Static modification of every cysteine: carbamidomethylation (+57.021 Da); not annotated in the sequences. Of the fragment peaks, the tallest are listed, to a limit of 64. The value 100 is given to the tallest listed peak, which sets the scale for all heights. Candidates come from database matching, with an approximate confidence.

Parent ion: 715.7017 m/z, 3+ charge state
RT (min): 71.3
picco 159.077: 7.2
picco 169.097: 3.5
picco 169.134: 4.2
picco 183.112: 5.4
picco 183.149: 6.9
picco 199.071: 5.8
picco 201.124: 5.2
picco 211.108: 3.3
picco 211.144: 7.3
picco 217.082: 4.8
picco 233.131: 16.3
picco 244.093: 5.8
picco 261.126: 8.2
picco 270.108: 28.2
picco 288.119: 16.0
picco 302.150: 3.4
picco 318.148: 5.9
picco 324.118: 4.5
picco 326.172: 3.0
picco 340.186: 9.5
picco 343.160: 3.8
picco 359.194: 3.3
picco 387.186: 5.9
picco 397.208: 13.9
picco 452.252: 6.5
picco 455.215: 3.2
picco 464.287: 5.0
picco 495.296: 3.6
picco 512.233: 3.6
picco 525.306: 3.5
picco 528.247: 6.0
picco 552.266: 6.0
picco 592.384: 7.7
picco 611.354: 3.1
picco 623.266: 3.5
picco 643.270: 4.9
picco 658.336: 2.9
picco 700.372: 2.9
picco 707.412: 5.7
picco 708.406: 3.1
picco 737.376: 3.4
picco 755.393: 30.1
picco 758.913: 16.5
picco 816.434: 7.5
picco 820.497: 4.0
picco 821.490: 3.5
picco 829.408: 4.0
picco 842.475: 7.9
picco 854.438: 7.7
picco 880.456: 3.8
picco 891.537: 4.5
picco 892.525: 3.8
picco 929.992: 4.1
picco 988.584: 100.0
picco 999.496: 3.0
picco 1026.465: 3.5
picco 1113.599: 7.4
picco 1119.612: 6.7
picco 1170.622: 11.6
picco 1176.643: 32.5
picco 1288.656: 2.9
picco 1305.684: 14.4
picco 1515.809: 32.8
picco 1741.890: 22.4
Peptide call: ASEVQDPLEGMPAIDKFGLK (confident)
PTMs: none
Chemical formula: C95H153N23O31S
Monoisotopic mass: 2144.0824 Da
Intensity explained: 64%
Backbone bonds with an ion: 13 of 19
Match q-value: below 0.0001
Protein: NOT2/NOT3/NOT5 C-terminal domain-containing protein (SMACR_12586, A0A8S8ZPV6)
Protein positions: 295-314
Protein's organism: Sordaria macrospora
Measured neutral mass: 2144.083 Da
Stretches of unproven order: A1-S2, Q5-D6, P7-L8, F17-K20
Peak assignments: y9 at 988.584, y14 at 1515.809, y11 at 1176.643, b3-18 at 270.108, y16-17 at 1741.890, b3 at 288.119, y12 at 1305.684, internal PLEG at 397.208, internal PLE at 340.186, y5 at 592.384, internal PL at 211.144, b2 at 159.077, internal PL-28 at 183.149, y10 at 1119.612, internal PLEGM at 528.247, b4 at 387.186, internal SE-18 at 199.071, internal QD at 244.093, y6 at 707.412, y4 at 464.287, internal SE at 217.082, y8 at 891.537, y7 at 820.497, internal VQD at 343.160, internal PA at 169.097, internal PAIDK at 525.306, b10 at 1026.465, a4 at 359.194, internal DPLE at 455.215, internal DPL at 326.172, y12-17 at 1288.656

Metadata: The sample originates from Sordaria macrospora. Experimental condition: strain: R19027 (wild type); genotype: wild type; genome: PRJNA391581; material: mycelium; time: 7 days; medium: BMM liquid medium; method: trypsin digestion, pH 8. Protein digestion was performed with trypsin.